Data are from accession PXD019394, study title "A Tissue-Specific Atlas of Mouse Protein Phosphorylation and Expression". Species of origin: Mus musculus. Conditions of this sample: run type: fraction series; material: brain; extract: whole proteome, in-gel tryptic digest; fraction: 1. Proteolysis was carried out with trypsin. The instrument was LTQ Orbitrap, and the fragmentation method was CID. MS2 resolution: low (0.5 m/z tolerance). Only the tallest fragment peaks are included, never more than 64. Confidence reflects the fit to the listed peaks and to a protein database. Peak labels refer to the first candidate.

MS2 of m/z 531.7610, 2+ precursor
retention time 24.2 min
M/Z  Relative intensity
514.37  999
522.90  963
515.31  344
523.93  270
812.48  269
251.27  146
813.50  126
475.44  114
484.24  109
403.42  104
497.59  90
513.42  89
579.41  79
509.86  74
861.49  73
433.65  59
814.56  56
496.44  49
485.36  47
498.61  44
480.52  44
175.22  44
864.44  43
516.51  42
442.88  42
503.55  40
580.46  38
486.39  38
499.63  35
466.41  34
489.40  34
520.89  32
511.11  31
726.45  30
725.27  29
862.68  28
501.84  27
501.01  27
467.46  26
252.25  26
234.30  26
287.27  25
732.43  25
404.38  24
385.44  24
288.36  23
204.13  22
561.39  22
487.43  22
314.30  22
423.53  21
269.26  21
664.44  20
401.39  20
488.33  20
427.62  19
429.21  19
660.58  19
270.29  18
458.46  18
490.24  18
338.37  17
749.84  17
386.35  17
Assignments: 484.24: y4; 812.48: y7 +SLQ; 475.44: y8++ +H; 251.27: b2 +LH; 579.41: b5 +SLQ; 561.39: b5-H2O; 522.90: parent-H2O++; 485.36: y4 13C; 580.46: b5 13C
Rank 1: LHSLQPHAC[+57.0215]
Estimated confidence: high, 99%
Modifications: carbamidomethylation on C9
Formula: C45H71N15O13S
Monoisotopic mass: 1061.5076 Da
Precursor error: -0.2 ppm
Intensity explained: 34%
Cleavages seen: 3 of 8
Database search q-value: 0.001
Taxon: Mus musculus
Precursor neutral mass: 1061.507 Da
Specificity: one end was not made by the enzyme
Stretches of unproven order: S3-Q5, P6-C9